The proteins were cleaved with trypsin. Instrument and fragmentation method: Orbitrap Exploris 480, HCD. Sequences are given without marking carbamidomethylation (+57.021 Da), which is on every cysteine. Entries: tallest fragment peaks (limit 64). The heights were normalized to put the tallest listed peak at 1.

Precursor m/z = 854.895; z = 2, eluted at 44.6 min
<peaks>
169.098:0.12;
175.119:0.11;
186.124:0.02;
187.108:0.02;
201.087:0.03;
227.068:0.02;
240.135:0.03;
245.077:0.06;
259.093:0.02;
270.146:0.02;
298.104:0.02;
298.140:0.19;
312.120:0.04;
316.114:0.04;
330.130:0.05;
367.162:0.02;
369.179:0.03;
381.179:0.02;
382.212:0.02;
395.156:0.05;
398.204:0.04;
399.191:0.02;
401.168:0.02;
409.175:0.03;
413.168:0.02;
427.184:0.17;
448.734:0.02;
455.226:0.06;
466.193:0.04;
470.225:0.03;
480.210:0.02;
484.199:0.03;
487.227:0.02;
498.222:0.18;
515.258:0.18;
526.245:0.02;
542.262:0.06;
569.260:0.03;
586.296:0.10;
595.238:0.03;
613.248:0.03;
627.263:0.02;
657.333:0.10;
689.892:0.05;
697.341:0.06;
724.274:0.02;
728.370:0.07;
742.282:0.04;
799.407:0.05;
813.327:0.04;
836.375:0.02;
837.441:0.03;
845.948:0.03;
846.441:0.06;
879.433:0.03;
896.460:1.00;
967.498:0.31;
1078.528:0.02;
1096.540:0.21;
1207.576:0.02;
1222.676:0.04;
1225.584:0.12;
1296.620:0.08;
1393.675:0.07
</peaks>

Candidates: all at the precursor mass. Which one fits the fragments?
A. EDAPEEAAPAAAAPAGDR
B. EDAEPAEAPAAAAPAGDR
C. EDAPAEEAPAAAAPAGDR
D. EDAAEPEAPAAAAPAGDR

The answer is C. The matched b and y ions number 17 for A, 17 for B, 19 for C and 17 for D.

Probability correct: 0.99
Peak identities: 175.119 y1 | 515.258 y5 | 586.296 y6 | 657.333 y7 | 728.370 y8 | 799.407 y9 | 896.460 y10 | 448.734 y10++ | 967.498 y11 | 1096.540 y12 | 1225.584 y13 | 1296.620 y14 | 1393.675 y15 | 697.341 y15++ | 245.077 b2 | 316.114 b3 | 413.168 b4 | 613.248 b6 | 813.327 b8 | 879.433 y10-NH3 | 1078.528 y12-H2O | 1207.576 y13-H2O | 227.068 b2-H2O | 298.104 b3-H2O | 395.156 b4-H2O | 466.193 b5-H2O | 595.238 b6-H2O | 724.274 b7-H2O | 169.098 int(AP) | 201.087 int(AE) | 240.135 int(APA) | 259.093 int(EE) | 298.140 int(PAE) | 312.120 int(AEE-H2O) | 330.130 int(AEE) | 369.179 int(APAE) | 382.212 int(PAAAA) | 401.168 int(AEEA) | 427.184 int(PAEE) | 498.222 int(PAEEA)